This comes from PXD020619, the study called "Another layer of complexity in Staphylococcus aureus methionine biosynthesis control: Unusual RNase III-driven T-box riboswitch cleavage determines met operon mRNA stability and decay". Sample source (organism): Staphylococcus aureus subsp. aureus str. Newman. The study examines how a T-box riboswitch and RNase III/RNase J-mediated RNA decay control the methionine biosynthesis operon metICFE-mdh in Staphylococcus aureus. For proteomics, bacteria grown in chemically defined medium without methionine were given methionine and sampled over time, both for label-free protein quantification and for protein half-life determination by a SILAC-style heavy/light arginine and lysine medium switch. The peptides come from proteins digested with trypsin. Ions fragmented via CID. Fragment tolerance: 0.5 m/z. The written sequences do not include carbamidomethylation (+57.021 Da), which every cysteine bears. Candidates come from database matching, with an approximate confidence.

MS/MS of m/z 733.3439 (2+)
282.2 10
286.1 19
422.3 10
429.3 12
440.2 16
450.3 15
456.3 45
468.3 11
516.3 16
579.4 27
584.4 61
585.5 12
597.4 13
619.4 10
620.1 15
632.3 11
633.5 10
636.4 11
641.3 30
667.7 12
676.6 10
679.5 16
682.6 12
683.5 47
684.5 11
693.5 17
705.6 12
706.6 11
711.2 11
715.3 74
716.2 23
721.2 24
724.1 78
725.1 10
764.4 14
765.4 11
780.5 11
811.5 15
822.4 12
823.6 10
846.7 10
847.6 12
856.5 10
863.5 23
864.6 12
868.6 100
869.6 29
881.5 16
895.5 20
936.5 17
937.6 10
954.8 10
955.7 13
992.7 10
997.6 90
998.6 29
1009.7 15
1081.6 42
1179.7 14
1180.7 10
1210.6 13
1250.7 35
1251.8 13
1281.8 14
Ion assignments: [(282.2, "y2 +PR[Label:13C(6)15N(4)]"), (429.3, "y3 +F"), (516.3, "y4 +S"), (679.5, "y5 +Y"), (780.5, "y6 +T"), (895.5, "y7 +D"), (1081.6, "y9 +GE"), (1210.6, "y10 +E"), (641.3, "y11²⁺ +A"), (1281.8, "y11 or b12"), (724.1, "precursor-H2O²⁺")]
Likeliest peptide: LAAEGEDTYSFPR[Label:13C(6)15N(4)] (confident)
Mods: a heavy SILAC label on R13 | Elemental formula: C58[13C]6H94N12[15N]4O23 | Monoisotopic mass: 1464.6760 Da | Share of listed intensity explained: 19% | Source protein: tRNA N6-adenosine threonylcarbamoyltransferase (tsaD, A6QIP6) | Protein's organism: Staphylococcus aureus